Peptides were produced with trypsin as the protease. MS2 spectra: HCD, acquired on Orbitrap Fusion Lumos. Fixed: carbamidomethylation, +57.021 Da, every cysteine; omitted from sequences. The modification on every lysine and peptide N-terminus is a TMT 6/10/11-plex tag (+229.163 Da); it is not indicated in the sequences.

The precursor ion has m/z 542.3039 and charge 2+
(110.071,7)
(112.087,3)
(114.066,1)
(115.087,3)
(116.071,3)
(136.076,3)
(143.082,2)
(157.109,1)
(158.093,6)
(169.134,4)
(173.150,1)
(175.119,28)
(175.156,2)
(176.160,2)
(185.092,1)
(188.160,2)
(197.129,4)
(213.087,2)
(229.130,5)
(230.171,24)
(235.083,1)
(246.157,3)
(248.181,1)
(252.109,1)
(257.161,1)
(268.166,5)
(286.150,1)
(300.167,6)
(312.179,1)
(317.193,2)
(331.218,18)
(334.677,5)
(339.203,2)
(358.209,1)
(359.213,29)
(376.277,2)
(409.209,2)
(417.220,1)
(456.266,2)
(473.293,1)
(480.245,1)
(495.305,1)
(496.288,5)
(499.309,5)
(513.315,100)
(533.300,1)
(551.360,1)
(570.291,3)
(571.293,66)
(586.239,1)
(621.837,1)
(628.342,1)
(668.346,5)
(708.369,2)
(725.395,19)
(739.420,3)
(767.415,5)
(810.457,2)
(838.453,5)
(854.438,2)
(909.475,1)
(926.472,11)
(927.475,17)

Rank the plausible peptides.
EPDPVAAR
Match confidence: 0.99

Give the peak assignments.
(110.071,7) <n/a>
(112.087,3) <imm R-NH3>
(114.066,1) <n/a>
(115.087,3) <int. AA-CO>
(116.071,3) <n/a>
(136.076,3) <n/a>
(143.082,2) <int. AA>
(157.109,1) <y_1-H2O>
(158.093,6) <y_1-NH3>
(169.134,4) <int. PV-CO>
(173.150,1) <n/a>
(175.119,28) <y_1>
(175.156,2) <n/a>
(176.160,2) <n/a>
(185.092,1) <int. PD-CO>
(188.160,2) <n/a>
(197.129,4) <int. PV>
(213.087,2) <int. PD>
(229.130,5) <y_2-NH3>
(230.171,24) <tag ion>
(235.083,1) <n/a>
(246.157,3) <y_2>
(248.181,1) <n/a>
(252.109,1) <n/a>
(257.161,1) <y_5²⁺>
(268.166,5) <int. PVA>
(286.150,1) <n/a>
(300.167,6) <y_3-NH3>
(312.179,1) <n/a>
(317.193,2) <y_3>
(331.218,18) <a_1>
(334.677,5) <n/a>
(339.203,2) <int. PVAA>
(358.209,1) <n/a>
(359.213,29) <b_1>
(376.277,2) <n/a>
(409.209,2) <int. PDPV>
(417.220,1) <n/a>
(456.266,2) <b_2>
(473.293,1) <n/a>
(480.245,1) <int. PDPVA>
(495.305,1) <n/a>
(496.288,5) <y_5-NH3>
(499.309,5) <n/a>
(513.315,100) <y_5>
(533.300,1) <precursor-H2O²⁺>
(551.360,1) <n/a>
(570.291,3) <n/a>
(571.293,66) <b_3>
(586.239,1) <n/a>
(621.837,1) <n/a>
(628.342,1) <y_6>
(668.346,5) <b_4>
(708.369,2) <y_7-NH3>
(725.395,19) <y_7>
(739.420,3) <a_5>
(767.415,5) <b_5>
(810.457,2) <a_6>
(838.453,5) <b_6>
(854.438,2) <n/a>
(909.475,1) <n/a>
(926.472,11) <n/a>
(927.475,17) <n/a>